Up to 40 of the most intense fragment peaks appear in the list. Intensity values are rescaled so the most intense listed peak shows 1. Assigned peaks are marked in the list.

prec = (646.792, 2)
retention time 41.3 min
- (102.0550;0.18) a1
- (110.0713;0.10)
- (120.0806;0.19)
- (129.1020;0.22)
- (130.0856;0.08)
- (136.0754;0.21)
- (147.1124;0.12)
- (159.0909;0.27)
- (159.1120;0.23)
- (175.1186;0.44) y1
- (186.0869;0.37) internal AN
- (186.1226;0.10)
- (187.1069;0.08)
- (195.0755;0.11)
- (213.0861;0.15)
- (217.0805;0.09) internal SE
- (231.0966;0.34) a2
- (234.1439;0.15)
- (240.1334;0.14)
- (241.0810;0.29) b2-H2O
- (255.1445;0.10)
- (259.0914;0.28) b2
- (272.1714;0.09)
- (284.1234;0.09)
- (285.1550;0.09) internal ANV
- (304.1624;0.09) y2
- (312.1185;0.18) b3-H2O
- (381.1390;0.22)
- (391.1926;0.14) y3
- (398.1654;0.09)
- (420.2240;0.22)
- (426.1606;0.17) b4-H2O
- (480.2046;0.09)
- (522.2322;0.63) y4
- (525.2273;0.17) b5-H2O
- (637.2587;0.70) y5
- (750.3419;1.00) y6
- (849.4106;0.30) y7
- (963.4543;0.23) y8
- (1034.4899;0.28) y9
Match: EEANVIDMSER
Posterior probability: 99%
Modifications: none; Molecular formula: C51H85N15O22S; Calculated monoisotopic mass: 1291.5714 Da; Explained intensity: 66%

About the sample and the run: Species of origin: Drosophila melanogaster. Protease for the digest: trypsin. Instrument: Q Exactive (fragmentation by HCD).